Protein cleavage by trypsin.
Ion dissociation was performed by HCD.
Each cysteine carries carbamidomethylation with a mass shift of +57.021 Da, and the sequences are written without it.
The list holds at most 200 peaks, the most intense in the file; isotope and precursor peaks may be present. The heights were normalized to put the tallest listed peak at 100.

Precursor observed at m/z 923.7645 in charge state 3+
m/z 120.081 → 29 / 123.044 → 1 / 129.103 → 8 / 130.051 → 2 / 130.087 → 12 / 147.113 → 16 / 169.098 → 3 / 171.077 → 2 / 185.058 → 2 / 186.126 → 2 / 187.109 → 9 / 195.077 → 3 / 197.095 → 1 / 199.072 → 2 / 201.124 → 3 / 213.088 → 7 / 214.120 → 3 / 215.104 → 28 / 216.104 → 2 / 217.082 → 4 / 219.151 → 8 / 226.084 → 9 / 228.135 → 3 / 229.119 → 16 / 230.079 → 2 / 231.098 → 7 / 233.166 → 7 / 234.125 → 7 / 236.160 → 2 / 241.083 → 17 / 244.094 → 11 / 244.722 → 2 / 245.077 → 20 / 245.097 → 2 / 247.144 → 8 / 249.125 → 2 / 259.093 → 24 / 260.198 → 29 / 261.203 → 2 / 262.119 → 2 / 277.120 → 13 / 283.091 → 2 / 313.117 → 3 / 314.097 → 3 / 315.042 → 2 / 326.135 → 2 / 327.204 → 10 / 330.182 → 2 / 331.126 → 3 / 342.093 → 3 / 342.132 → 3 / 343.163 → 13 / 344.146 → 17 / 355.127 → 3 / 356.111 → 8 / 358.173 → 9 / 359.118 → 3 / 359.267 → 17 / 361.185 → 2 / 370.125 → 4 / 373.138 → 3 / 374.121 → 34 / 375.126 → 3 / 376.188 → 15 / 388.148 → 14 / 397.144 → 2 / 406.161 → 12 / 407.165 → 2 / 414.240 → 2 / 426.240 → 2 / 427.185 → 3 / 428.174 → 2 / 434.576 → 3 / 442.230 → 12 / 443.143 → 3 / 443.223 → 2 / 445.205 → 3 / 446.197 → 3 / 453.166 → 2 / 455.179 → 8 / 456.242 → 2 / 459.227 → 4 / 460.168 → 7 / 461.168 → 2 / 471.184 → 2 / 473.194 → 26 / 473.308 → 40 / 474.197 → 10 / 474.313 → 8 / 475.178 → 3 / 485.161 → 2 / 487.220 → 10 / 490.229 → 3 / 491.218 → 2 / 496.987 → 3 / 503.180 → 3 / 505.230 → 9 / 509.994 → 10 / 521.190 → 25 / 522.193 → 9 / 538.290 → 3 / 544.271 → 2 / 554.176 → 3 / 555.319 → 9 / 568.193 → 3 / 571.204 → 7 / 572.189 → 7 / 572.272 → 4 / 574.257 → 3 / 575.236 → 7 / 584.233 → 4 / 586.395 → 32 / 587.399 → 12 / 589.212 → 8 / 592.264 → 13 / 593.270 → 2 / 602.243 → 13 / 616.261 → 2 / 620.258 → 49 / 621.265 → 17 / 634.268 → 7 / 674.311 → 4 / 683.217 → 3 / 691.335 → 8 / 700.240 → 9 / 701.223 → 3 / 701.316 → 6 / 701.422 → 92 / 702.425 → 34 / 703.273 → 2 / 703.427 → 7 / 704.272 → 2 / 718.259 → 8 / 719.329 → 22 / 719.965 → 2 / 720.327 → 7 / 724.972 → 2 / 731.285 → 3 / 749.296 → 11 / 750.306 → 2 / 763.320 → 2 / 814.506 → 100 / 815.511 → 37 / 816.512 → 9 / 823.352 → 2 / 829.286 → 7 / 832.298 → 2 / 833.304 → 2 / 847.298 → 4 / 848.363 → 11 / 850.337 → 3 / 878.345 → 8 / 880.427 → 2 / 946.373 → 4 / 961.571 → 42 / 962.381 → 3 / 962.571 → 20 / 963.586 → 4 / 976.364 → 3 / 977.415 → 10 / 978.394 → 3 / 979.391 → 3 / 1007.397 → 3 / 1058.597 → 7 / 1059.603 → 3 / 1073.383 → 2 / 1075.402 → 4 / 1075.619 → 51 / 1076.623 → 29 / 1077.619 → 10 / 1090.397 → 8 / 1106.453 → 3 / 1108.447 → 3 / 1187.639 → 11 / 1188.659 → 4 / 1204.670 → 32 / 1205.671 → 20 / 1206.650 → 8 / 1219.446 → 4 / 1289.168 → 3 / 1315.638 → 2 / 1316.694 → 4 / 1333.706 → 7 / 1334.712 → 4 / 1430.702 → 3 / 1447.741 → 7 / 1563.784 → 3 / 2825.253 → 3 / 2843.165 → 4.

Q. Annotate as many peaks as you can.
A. 147.113 y(1) +K, 260.198 y(2) +L, 359.267 y(3) +V, 473.308 y(4) +N, 586.395 y(5) +L, 701.422 y(6) +D, 814.506 y(7) +I, 961.571 y(8) +F, 1075.619 y(9) +N, 1204.670 y(10) +E, 1333.706 y(11) +E, 1447.741 y(12) +N, 215.104 b(2) +VD, 344.146 b(3) +E, 473.194 b(4) +E, 620.258 b(5) +F, 719.329 b(6) +V, 848.363 b(7) +E, 977.415 b(8) +E, 1106.453 b(9) +E, 129.103 y(1)-H2O, 130.087 y(1)-NH3, 1058.597 y(9)-NH3, 1187.639 y(10)-NH3, 197.095 b(2)-H2O, 326.135 b(3)-H2O, 455.179 b(4)-H2O, 602.243 b(5)-H2O, 701.316 b(6)-H2O, 187.109 a(2), 592.264 a(5), 691.335 a(6), 186.126 NV-CO internal, 199.072 TD-H2O internal, 201.124 VE-CO internal, 213.088 ET-H2O internal, 214.120 NV internal, 217.082 TD internal, 219.151 FV-CO internal, 226.084 NE-H2O internal, 228.135 LN internal, 229.119 VE internal, 230.079 DN internal, 231.098 ET internal, 234.125 NF-CO internal, 241.083 EE-H2O internal, 244.094 NE internal, 245.077 DE internal, 247.144 FV internal, 249.125 EF-CO internal, 259.093 EE internal, 262.119 NF internal, 277.120 EF internal, 313.117 TDN-H2O internal, 327.204 LNV internal, 331.126 TDN internal, 343.163 DLN internal, 355.127 NEE-H2O internal, 356.111 DEE-H2O internal, 359.118 DNE internal, 373.138 NEE internal, 374.121 DEE internal, 376.188 EFV internal, 406.161 EEF internal, 442.230 DLNV internal, 460.168 ETDN internal, 490.229 NFID internal, 505.230 EEFV internal, 521.190 DEEF internal, 120.081 imm F, 245.097 NE internal M+1, 261.203 y(2) M+1, 375.126 DEE internal M+1, 407.165 EEF internal M+1, 461.168 ETDN internal M+1, 474.197 b(4) M+1, 474.313 y(4) M+1, 522.193 DEEF internal M+1, 587.399 y(5) M+1, 593.270 a(5) M+1, 621.265 b(5) M+1, 702.425 y(6) M+1, 703.427 y(6) M+2, 720.327 b(6) M+1, 815.511 y(7) M+1, 816.512 y(7) M+2, 962.571 y(8) M+1, 1059.603 y(9)-NH3 M+1, 1076.623 y(9) M+1, 1077.619 y(9) M+2, 1205.671 y(10) M+1, 1334.712 y(11) M+1

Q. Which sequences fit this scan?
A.
- VDEEFVEEETDNEENFIDLNVLK [secure, 99%]

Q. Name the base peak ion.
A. m/z: 814.506 | Ion: y(7) | Description: the last 7 residues (IDLNVLK), charge 1+

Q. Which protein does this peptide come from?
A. Intraflagellar transport protein 57 homolog (IFT57, Q9NWB7), residues 190 to 212.

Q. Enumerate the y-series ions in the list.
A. y1, y2, y3, y4, y5, y6, y7, y8, y9, y10, y11 and y12.